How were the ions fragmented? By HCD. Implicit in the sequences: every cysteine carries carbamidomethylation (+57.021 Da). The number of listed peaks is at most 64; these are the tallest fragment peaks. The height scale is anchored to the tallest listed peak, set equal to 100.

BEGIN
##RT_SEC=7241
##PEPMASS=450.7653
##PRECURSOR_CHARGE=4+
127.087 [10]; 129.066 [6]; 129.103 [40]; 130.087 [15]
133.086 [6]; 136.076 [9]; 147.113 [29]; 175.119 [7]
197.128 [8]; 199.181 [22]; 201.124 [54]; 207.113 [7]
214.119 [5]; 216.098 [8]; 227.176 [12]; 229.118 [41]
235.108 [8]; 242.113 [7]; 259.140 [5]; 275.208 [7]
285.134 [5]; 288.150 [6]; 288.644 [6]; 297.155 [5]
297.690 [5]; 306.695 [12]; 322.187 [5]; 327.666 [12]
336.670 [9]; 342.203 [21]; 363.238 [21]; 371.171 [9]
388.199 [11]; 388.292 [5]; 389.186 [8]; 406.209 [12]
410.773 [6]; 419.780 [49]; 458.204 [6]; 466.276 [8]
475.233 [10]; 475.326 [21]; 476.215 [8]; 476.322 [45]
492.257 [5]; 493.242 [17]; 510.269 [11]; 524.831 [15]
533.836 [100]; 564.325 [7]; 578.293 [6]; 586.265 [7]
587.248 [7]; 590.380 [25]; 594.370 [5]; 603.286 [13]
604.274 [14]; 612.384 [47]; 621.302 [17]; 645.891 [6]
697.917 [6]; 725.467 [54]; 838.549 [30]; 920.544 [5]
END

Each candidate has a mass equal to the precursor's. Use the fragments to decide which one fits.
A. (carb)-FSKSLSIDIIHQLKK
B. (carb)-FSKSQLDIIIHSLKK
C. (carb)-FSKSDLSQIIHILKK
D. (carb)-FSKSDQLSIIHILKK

Candidate B. b and y ions matched in the spectrum: 6 for A, 17 for B, 6 for C and 7 for D.

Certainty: 99%
Fragment ions:
y1 147.113
y2 275.208
y3 388.292
y4 475.326
y5 612.384
y5 2+ 306.695
y6 725.467
y6 2+ 363.238
y7 838.549
y7 2+ 419.780
y8 2+ 476.322
y9 2+ 533.836
y10 2+ 590.380
y12 2+ 697.917
b3 406.209
b4 493.242
b5 621.302
y1-H2O 129.103
y1-NH3 130.087
y5-H2O 594.370
y5-H2O 2+ 297.690
y7-H2O 2+ 410.773
y9-H2O 2+ 524.831
y11-NH3 2+ 645.891
b3-H2O 388.199
b3-NH3 389.186
b4-H2O 475.233
b4-NH3 476.215
b5-H2O 603.286
b5-NH3 604.274
int. II-CO 199.181
int. SL 201.124
int. SQ 216.098
int. II 227.176
int. LD 229.118
int. LDI 342.203
int. HSLK 466.276